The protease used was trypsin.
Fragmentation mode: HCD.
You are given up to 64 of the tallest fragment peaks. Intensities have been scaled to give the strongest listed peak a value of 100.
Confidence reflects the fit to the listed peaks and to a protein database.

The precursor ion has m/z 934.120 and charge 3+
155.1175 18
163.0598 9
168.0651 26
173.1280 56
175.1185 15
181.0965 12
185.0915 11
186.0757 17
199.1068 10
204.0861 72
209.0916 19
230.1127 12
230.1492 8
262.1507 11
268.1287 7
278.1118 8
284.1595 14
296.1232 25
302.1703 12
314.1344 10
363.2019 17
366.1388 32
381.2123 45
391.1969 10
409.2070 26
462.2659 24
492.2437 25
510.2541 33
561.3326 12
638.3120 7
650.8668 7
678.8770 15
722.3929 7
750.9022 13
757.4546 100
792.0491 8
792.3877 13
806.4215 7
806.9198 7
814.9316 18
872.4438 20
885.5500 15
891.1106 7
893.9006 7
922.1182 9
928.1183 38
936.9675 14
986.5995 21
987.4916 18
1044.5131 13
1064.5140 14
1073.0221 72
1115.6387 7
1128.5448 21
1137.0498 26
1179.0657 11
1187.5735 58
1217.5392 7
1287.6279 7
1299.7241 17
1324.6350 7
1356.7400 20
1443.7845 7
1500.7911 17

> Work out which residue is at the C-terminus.
Arginine, written R.

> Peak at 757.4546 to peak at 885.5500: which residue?
The interval measures 128.0954 and matches lysine (K), residue mass 128.0950.

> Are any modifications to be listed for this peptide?
No, none.

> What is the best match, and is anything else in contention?
EPSITQGNTEDQGSGPSETKPVVSISR (prob. 90%)

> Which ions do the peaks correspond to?
175.1185 y1, 185.0915 int. PS, 199.1068 a2, 209.0916 b2-H2O, 230.1127 int. TQ, 230.1492 int. TK, 262.1507 y2, 284.1595 int. SIT-H2O, 296.1232 b3-H2O, 302.1703 int. SIT, 314.1344 b3, 409.2070 b4-H2O, 462.2659 y4, 510.2541 b5-H2O, 561.3326 y5, 638.3120 b6-H2O, 678.8770 y13++, 722.3929 y14++, 750.9022 y15++, 757.4546 y7, 806.4215 y16-NH3++, 806.9198 y16-NH3++ M+1, 814.9316 y16++, 872.4438 y17++, 885.5500 y8, 891.1106 y26+++, 928.1183 p-H2O+++, 936.9675 y18++, 986.5995 y9, 987.4916 y19++, 1044.5131 y20++, 1064.5140 y21-NH3++, 1073.0221 y21++, 1115.6387 y10, 1128.5448 y22-NH3++, 1137.0498 y22++, 1179.0657 y23-NH3++, 1187.5735 y23++, 1287.6279 y25++, 1299.7241 y12, 1356.7400 y13, 1443.7845 y14, 1500.7911 y15